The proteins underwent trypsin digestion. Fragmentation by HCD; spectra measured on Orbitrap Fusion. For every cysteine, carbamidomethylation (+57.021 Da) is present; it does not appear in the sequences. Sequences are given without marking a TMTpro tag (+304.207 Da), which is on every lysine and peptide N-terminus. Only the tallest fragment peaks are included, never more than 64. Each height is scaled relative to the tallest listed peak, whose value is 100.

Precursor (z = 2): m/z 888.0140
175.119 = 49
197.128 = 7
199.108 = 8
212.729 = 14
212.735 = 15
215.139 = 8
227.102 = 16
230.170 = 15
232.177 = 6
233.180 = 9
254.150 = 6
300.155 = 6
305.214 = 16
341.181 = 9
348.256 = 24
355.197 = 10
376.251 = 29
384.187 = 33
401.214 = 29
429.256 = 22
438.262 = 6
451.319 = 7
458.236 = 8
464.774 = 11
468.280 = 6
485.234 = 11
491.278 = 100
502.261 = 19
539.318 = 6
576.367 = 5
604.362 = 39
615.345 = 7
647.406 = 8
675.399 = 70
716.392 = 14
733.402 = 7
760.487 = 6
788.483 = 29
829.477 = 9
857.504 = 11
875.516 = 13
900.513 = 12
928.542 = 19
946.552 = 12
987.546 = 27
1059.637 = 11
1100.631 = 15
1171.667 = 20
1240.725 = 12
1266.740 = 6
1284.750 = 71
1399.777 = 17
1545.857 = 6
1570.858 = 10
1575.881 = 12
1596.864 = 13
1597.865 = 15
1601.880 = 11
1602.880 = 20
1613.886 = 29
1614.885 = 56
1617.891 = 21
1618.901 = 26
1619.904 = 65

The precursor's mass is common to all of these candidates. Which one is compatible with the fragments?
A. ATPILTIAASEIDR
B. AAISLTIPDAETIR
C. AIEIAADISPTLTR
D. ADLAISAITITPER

Candidate D.

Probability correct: 99%
Identified fragments: 175.119 -> y1, 197.128 -> int. IT-H2O, 199.108 -> int. TP, 215.139 -> int. IT, 227.102 -> int. PE, 300.155 -> int. DLA, 305.214 -> cleaved tag, 348.256 -> a1, 376.251 -> b1, 384.187 -> y3-NH3, 401.214 -> y3, 485.234 -> y4-NH3, 491.278 -> b2, 502.261 -> y4, 576.367 -> a3, 604.362 -> b3, 615.345 -> y5, 647.406 -> a4, 675.399 -> b4, 716.392 -> y6, 760.487 -> a5, 788.483 -> b5, 829.477 -> y7, 857.504 -> b6-H2O, 875.516 -> b6, 900.513 -> y8, 928.542 -> b7-H2O, 946.552 -> b7, 987.546 -> y9, 1059.637 -> b8, 1100.631 -> y10, 1171.667 -> y11, 1266.740 -> y12-H2O, 1284.750 -> y12, 1399.777 -> y13